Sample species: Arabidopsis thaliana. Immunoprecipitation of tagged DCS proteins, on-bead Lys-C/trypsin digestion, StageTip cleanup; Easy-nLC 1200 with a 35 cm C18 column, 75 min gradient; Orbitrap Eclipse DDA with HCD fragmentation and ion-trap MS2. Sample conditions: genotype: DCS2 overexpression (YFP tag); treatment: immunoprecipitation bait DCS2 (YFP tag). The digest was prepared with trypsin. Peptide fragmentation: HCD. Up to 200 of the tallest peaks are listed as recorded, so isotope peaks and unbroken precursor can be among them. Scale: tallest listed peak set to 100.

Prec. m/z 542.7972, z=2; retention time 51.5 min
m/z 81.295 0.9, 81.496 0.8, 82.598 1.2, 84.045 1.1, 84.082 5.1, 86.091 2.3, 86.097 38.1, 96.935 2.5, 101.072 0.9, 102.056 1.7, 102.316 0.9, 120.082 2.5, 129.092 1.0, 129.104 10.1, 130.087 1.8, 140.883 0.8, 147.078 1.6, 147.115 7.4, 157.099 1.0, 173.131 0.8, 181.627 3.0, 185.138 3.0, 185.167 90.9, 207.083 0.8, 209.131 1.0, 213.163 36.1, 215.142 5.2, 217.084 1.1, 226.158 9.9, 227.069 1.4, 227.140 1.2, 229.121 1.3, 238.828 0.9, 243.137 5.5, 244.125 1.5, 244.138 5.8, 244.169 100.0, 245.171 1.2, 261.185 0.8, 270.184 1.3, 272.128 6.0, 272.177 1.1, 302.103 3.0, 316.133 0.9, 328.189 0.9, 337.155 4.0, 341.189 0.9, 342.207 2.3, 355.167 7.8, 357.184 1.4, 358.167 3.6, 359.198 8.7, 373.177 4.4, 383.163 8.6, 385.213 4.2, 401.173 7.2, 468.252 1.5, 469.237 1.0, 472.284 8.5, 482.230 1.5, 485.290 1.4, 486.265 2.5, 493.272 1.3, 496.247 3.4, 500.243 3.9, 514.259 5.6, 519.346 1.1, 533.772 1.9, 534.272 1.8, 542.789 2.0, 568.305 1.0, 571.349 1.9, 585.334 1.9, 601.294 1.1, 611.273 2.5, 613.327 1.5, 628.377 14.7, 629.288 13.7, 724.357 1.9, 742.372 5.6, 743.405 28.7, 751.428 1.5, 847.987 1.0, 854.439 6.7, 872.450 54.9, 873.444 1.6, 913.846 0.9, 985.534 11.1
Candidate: VLEDGVLDPK [secure, 99%]
Formula: C48H81N11O17
Intensity explained: 82%
Observed mass: 1083.580 Da
Assignments: [(147.115, "y1"), (244.169, "y2"), (359.198, "y3"), (472.284, "y4"), (571.349, "y5"), (628.377, "y6"), (743.405, "y7"), (872.450, "y8"), (985.534, "y9"), (493.272, "y9++"), (213.163, "b2"), (342.207, "b3"), (514.259, "b5"), (613.327, "b6"), (129.104, "y1-H2O"), (130.087, "y1-NH3"), (226.158, "y2-H2O"), (227.140, "y2-NH3"), (341.189, "y3-H2O"), (854.439, "y8-H2O"), (496.247, "b5-H2O"), (185.167, "a2"), (486.265, "a5"), (585.334, "a6"), (157.099, "int GV"), (215.142, "int LE-CO"), (229.121, "int LD"), (243.137, "int LE"), (270.184, "int GVL"), (272.128, "int DGV"), (302.103, "int EDG"), (328.189, "int VLD"), (358.167, "int LED"), (385.213, "int DGVL"), (401.173, "int EDGV"), (84.045, "imm. E-H2O"), (84.082, "imm. K-NH3"), (86.097, "imm. L/I"), (102.056, "imm. E"), (245.171, "y2 iso1")]